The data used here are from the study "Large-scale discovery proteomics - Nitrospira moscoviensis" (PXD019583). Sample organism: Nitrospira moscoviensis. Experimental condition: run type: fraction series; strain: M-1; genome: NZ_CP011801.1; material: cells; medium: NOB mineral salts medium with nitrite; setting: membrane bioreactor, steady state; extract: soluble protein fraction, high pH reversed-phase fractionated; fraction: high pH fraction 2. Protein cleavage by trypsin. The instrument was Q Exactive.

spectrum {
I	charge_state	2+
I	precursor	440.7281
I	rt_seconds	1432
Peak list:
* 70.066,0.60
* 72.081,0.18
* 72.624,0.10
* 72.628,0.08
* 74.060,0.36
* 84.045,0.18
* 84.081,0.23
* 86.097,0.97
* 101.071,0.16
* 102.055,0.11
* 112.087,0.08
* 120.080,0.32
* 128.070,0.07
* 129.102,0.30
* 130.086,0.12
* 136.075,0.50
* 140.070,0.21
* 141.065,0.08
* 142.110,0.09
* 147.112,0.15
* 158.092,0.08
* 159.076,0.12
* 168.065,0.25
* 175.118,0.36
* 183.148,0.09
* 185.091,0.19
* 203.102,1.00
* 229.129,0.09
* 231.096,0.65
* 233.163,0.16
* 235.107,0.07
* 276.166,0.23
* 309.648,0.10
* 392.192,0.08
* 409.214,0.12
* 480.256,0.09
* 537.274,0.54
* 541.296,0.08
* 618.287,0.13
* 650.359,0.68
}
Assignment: TELGAYAR
P(correct): 0.99
Could also be: n/a
Monoisotopic mass: 879.4450 Da
Precursor mass error: -3.8 ppm
Explained intensity: 60%
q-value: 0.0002
Measured neutral mass: 879.442 Da
Identified fragments: a2 = 203.102, imm(L/I) = 86.097, y6 = 650.359, b2 = 231.096, y5 = 537.274, imm(Y) = 136.075, a1 = 74.060, y1 = 175.118, imm(E-H2O) = 84.045, y3 = 409.214, imm(E) = 102.055, y2-NH3 = 229.129, y4 = 480.256, y1-NH3 = 158.092, y3-NH3 = 392.192, imm(R-NH3) = 112.087, internal-AY = 235.107